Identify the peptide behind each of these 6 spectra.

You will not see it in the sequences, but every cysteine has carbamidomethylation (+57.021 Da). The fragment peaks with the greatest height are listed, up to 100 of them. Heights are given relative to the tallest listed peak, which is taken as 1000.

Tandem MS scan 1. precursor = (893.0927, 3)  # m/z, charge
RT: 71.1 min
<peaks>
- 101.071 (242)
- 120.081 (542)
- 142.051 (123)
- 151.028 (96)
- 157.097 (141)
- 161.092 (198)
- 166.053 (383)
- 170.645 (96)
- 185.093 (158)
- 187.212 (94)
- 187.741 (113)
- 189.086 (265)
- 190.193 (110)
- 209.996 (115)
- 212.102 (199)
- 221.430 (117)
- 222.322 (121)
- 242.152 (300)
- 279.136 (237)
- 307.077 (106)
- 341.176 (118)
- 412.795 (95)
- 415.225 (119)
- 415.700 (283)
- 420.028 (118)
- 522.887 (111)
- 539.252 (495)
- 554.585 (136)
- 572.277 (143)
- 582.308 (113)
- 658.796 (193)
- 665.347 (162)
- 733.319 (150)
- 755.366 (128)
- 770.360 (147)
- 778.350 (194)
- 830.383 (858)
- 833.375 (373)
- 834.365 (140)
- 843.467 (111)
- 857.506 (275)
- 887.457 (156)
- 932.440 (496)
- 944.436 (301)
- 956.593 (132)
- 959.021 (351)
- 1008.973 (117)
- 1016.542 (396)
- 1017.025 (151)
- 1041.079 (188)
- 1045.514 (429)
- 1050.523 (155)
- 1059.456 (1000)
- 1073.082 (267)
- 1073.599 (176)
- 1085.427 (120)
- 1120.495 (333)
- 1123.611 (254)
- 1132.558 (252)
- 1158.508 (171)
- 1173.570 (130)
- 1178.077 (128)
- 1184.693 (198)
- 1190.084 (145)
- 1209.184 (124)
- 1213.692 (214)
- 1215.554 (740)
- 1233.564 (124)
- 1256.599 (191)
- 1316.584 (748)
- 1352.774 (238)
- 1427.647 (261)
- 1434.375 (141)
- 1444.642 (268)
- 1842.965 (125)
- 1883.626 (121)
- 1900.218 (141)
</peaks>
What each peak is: y1 at 166.053 | y2 at 279.136 | y4 at 539.252 | y7 at 830.383 | y7 2+ at 415.700 | y8 at 944.436 | y9 at 1059.456 | y10 at 1158.508 | y11 at 1215.554 | y12 at 1316.584 | y12 2+ at 658.796 | y13 at 1444.642 | b2 at 189.086 | b11 at 1120.495 | b24 2+ at 1256.599 | y13-NH3 at 1427.647 | y14-H2O 2+ at 770.360 | a2 at 161.092 | GV internal at 157.097 | PS internal at 185.093 | NP internal at 212.102 | Imm-Q at 101.071 | Imm-F at 120.081
Likeliest peptide: STPSGFTLDDVIQTGVDNPGHPYIM[Oxidation]
Estimated confidence: strong
Next best: none
PTMs: oxidation on M25 | Protein: Creatine kinase B-type (CKB, P12277) | Taxon: Homo sapiens | Neutral mass: 2676.256 Da | Residues the ladder does not order: S1-T2, P3-V11, P19-H21, P22-Y23

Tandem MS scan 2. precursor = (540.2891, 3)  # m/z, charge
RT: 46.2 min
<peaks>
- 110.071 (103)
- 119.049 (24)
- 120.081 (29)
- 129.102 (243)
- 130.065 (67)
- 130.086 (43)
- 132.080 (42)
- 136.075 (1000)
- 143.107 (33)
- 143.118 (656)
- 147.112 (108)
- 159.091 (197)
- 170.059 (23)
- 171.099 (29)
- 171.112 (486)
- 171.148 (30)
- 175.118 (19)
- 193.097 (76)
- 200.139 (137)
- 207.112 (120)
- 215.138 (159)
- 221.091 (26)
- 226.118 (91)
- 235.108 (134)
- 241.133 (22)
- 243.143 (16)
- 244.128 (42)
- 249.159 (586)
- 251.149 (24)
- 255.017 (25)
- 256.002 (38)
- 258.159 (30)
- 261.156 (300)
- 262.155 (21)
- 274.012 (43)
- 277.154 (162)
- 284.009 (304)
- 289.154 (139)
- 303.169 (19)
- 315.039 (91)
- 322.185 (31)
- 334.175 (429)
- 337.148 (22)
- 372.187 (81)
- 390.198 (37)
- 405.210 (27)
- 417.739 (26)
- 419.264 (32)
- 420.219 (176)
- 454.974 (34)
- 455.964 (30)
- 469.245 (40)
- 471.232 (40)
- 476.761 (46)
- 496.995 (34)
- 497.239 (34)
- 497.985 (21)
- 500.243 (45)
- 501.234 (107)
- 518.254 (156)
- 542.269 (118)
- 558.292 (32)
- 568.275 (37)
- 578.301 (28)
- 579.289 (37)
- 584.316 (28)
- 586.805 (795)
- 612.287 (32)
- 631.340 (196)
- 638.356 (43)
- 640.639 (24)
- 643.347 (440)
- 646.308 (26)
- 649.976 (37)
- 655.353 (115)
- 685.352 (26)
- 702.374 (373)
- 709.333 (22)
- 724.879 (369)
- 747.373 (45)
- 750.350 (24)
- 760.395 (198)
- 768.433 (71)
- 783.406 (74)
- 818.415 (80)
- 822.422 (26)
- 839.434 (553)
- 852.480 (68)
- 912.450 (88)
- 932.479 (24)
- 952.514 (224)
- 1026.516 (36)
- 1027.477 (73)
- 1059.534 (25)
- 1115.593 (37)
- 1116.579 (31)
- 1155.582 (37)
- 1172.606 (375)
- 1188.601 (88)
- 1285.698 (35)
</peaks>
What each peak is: y1 at 147.112 | y2 at 261.156 | y3 at 390.198 | y4 at 518.254 | y5 at 631.340 | y6 at 702.374 | y7 at 839.434 | y7 2+ at 420.219 | y8 at 952.514 | y8 2+ at 476.761 | y9 at 1115.593 | y9 2+ at 558.292 | y10 at 1172.606 | y10 2+ at 586.805 | y11 at 1285.698 | y11 2+ at 643.347 | y12 2+ at 724.879 | y13 2+ at 760.395 | b2 at 171.112 | b3 at 334.175 | y1-H2O at 129.102 | y1-NH3 at 130.086 | y2-H2O at 243.143 | y2-NH3 at 244.128 | y3-H2O at 372.187 | y4-H2O at 500.243 | y4-NH3 at 501.234 | y6-NH3 at 685.352 | y10-NH3 at 1155.582 | a2 at 143.118 | GY-CO internal at 193.097 | AY-CO internal at 207.112 | GY internal at 221.091 | AY internal at 235.108 | YI-CO internal at 249.159 | LH internal at 251.149 | YI internal at 277.154 | LHA internal at 322.185 | AYIG internal at 405.210 | GYLH internal at 471.232 | YIGY internal at 497.239 | Imm-H at 110.071 | Imm-Y at 136.075
Likeliest peptide: VAYIGYLHAIQENK
Estimated confidence: very strong
Next best: none
PTMs: none | Protein: Small integral membrane protein 8 (SMIM8, Q96KF7) | Taxon: Homo sapiens | Neutral mass: 1617.845 Da | Residues the ladder does not order: none

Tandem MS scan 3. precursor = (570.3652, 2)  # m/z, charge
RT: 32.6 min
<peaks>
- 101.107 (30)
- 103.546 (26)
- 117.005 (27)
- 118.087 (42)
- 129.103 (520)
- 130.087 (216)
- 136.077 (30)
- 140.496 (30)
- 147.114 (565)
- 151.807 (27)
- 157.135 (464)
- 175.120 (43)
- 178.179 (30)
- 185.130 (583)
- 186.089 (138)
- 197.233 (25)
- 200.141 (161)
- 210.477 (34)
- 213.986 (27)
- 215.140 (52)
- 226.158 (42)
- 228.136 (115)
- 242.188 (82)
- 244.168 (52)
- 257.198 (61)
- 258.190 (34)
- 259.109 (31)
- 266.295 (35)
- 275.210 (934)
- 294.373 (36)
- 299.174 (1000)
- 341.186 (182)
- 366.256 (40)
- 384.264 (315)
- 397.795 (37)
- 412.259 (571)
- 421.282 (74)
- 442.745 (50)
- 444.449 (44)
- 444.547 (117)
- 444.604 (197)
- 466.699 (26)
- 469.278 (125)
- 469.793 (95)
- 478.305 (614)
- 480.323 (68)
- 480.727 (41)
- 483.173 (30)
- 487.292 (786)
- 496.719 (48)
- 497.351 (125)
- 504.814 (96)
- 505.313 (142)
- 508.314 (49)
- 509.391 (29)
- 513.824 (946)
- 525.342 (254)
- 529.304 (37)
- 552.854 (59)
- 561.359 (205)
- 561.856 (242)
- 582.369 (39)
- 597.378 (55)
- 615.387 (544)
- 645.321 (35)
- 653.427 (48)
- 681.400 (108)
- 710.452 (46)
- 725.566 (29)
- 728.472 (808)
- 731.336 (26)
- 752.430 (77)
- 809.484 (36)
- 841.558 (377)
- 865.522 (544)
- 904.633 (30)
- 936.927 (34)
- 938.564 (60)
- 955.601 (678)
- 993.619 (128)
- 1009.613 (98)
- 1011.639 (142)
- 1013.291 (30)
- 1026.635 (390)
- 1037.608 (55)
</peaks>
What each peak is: y1 at 147.114 | y2 at 275.210 | y4 at 487.292 | y5 at 615.387 | y6 at 728.472 | y7 at 841.558 | y7 2+ at 421.282 | y8 at 955.601 | y8 2+ at 478.305 | y9 at 1026.635 | y9 2+ at 513.824 | b2 at 185.130 | b3 at 299.174 | b4 at 412.259 | b5 at 525.342 | b8 at 865.522 | b9 at 993.619 | y1-H2O at 129.103 | y1-NH3 at 130.087 | y2-H2O at 257.198 | y4-H2O at 469.278 | y8-NH3 2+ at 469.793 | y9-NH3 at 1009.613 | y9-NH3 2+ at 505.313 | b5-NH3 at 508.314 | a2 at 157.135 | a4 at 384.264 | a5 at 497.351 | precursor-H2O 2+ at 561.359 | precursor-NH3 2+ at 561.856 | AN internal at 186.089 | NI-CO internal at 200.141 | KP internal at 226.158 | NI internal at 228.136 | LK internal at 242.188 | KPN[Deamidated] internal at 341.186 | Imm-K at 101.107
Likeliest peptide: LANILKPN[Deamidated]KK
Estimated confidence: very strong
Next best: none
PTMs: deamidation on N8 | Neutral mass: 1138.716 Da | Residues the ladder does not order: P7-N8

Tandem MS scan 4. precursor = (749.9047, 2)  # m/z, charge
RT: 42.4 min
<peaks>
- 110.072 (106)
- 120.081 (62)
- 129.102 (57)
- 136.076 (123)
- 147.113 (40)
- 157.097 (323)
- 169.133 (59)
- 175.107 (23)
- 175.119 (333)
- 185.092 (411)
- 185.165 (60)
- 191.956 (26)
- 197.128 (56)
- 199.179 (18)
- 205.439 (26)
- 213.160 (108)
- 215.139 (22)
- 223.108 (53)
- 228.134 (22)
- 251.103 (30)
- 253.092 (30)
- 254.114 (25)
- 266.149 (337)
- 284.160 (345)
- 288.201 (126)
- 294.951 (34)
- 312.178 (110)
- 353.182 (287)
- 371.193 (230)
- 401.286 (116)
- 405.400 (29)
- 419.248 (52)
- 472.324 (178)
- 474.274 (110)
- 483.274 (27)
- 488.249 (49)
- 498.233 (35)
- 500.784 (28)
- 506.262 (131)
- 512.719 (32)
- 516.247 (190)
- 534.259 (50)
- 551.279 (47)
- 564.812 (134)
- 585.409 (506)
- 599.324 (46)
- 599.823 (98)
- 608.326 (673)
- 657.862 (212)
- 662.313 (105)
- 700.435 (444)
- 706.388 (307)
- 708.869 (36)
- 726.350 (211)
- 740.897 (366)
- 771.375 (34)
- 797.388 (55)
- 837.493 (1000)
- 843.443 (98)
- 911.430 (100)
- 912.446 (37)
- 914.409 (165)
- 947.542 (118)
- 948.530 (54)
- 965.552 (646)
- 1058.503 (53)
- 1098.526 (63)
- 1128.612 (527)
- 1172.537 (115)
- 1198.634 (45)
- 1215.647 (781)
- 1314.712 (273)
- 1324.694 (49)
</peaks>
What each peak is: y1 at 175.119 | y2 at 288.201 | y3 at 401.286 | y4 at 472.324 | y5 at 585.409 | y6 at 700.435 | y7 at 837.493 | y7 2+ at 419.248 | y8 at 965.552 | y8 2+ at 483.274 | y9 at 1128.612 | y9 2+ at 564.812 | y10 at 1215.647 | y10 2+ at 608.326 | y11 at 1314.712 | y11 2+ at 657.862 | y12 2+ at 706.388 | b2 at 185.092 | b3 at 284.160 | b4 at 371.193 | b5 at 534.259 | b6 at 662.313 | b8 at 914.409 | b10 at 1098.526 | b12 at 1324.694 | y8-H2O at 947.542 | y8-NH3 at 948.530 | y8-H2O 2+ at 474.274 | y10-NH3 at 1198.634 | y10-H2O 2+ at 599.324 | b3-H2O at 266.149 | b4-H2O at 353.182 | b5-H2O at 516.247 | a2 at 157.097 | a5 at 506.262 | precursor-H2O 2+ at 740.897 | PV-CO internal at 169.133 | PV internal at 197.128 | SY-CO internal at 223.108 | SY internal at 251.103 | HD internal at 253.092 | Imm-H at 110.072 | Imm-Y at 136.076
Likeliest peptide: SPVSYQHDLALLR
Estimated confidence: very strong
Next best: none
PTMs: none | Protein: Coagulation factor XII (F12, P00748) | Taxon: Homo sapiens | Neutral mass: 1497.795 Da | Residues the ladder does not order: none

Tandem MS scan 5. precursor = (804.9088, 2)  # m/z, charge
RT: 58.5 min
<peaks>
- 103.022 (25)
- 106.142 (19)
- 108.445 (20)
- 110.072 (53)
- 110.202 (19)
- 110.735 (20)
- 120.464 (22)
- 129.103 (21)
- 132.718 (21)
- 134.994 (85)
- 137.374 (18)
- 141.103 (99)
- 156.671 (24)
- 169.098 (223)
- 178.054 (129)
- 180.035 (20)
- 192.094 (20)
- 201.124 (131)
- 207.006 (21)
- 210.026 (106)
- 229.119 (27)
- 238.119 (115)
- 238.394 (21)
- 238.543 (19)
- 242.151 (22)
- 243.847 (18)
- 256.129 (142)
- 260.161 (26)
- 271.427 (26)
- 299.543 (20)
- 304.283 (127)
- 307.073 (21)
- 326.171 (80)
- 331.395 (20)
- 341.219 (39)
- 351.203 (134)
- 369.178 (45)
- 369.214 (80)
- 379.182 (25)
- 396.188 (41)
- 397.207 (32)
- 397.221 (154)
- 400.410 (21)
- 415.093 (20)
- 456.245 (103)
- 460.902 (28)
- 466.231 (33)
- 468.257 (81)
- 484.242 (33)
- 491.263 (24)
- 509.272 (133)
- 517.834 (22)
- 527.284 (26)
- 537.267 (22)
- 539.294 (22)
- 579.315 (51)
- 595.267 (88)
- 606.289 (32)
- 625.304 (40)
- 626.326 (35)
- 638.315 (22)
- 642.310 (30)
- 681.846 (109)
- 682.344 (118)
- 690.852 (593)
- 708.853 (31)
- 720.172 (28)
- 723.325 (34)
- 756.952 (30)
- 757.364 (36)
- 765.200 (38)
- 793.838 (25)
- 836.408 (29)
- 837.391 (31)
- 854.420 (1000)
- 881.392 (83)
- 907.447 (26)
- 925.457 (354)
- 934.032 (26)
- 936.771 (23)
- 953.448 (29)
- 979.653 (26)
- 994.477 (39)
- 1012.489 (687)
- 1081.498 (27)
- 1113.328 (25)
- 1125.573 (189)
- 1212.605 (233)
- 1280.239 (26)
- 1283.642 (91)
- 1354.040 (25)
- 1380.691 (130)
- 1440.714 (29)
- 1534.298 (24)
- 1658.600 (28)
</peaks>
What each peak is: y2 at 260.161 | y3 at 397.221 | y4 at 468.257 | y5 at 539.294 | y6 at 626.326 | y7 at 757.364 | y8 at 854.420 | y9 at 925.457 | y10 at 1012.489 | y11 at 1125.573 | y13 at 1283.642 | y14 at 1380.691 | y14 2+ at 690.852 | b2 at 229.119 | b3 at 326.171 | b4 at 397.207 | b5 at 484.242 | b13 at 1212.605 | y2-H2O at 242.151 | y8-H2O at 836.408 | y8-NH3 at 837.391 | y9-H2O at 907.447 | y10-H2O at 994.477 | y14-H2O 2+ at 681.846 | y14-NH3 2+ at 682.344 | b5-H2O at 466.231 | b6-H2O at 579.315 | a2 at 201.124 | a4 at 369.214 | a5 at 456.245 | PA-CO internal at 141.103 | PA internal at 169.098 | PAS-H2O internal at 238.119 | PAS internal at 256.129 | PASLSA internal at 527.284 | PMSAAH internal at 595.267 | Imm-H at 110.072
Likeliest peptide: DLPASLSAPMSAAHQL
Estimated confidence: very strong
Next best: none
PTMs: none | Protein: Atrophin-1 (ATN1, P54259) | Taxon: Homo sapiens | Neutral mass: 1607.803 Da | Residues the ladder does not order: D1-L2, Q15-L16

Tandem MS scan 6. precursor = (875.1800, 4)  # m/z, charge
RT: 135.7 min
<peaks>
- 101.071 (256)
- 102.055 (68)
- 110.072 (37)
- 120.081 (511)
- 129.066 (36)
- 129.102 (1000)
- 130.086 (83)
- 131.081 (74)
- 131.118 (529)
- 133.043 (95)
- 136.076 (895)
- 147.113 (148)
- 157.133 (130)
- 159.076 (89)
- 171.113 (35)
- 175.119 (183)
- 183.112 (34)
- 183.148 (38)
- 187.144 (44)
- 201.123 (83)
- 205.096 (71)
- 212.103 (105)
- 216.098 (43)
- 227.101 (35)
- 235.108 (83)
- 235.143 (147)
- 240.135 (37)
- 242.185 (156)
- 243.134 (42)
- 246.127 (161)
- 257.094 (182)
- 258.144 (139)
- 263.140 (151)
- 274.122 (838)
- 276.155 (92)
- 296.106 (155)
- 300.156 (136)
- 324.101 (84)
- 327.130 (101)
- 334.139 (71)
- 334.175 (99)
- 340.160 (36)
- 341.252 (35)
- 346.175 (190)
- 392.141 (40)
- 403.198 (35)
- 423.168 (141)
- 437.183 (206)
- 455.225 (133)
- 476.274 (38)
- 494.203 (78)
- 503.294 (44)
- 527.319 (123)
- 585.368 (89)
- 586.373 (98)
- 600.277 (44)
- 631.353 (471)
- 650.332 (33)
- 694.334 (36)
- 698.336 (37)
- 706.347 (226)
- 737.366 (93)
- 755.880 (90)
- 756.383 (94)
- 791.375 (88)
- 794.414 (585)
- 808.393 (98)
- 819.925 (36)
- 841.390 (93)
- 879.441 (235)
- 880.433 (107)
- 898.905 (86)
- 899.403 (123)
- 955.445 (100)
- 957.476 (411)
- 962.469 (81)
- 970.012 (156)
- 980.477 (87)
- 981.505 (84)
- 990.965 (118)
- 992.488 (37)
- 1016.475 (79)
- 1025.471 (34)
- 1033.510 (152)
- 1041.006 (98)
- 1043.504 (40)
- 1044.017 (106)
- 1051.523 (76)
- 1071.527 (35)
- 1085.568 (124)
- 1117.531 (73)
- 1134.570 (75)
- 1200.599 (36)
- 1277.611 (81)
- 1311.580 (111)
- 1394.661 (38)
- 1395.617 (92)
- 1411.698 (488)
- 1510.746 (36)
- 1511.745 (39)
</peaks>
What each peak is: y1 at 175.119 | y4 at 503.294 | y6 at 631.353 | y7 at 794.414 | y8 at 957.476 | y9 at 1085.568 | y10 at 1200.599 | y12 at 1411.698 | y12 2+ at 706.347 | y13 at 1510.746 | y13 2+ at 755.880 | y14 2+ at 819.925 | b2 at 159.076 | b7 at 791.375 | b9 at 1033.510 | b11 at 1311.580 | b18 2+ at 1043.504 | b9-NH3 at 1016.475 | b12-NH3 at 1395.617 | a2 at 131.081 | GEL internal at 300.156 | PND internal at 327.130 | FGE internal at 334.139 | LKV internal at 341.252 | KYY internal at 455.225 | Imm-Q at 101.071 | Imm-E at 102.055 | Imm-F at 120.081 | Imm-Y at 136.076 | y13 2+ M+1 at 756.383 | y13 M+1 at 1511.745
Likeliest peptide: ASQNSFRIEYDTFGELKVPNDKYYGAQTVR with an M+1 precursor
Estimated confidence: strong
Next best: none
PTMs: none | Protein: Fumarate hydratase, mitochondrial (FH, P07954) | Taxon: Homo sapiens | Neutral mass: 3496.691 Da (M+1 peak) | Residues the ladder does not order: A1-S2, Q3-R7, I8-E9, Y10-D11, T12-L16, P19-N20, G25-A26, Q27-V29

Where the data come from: This one is from Homo sapiens. The spectra were recorded with HCD fragmentation.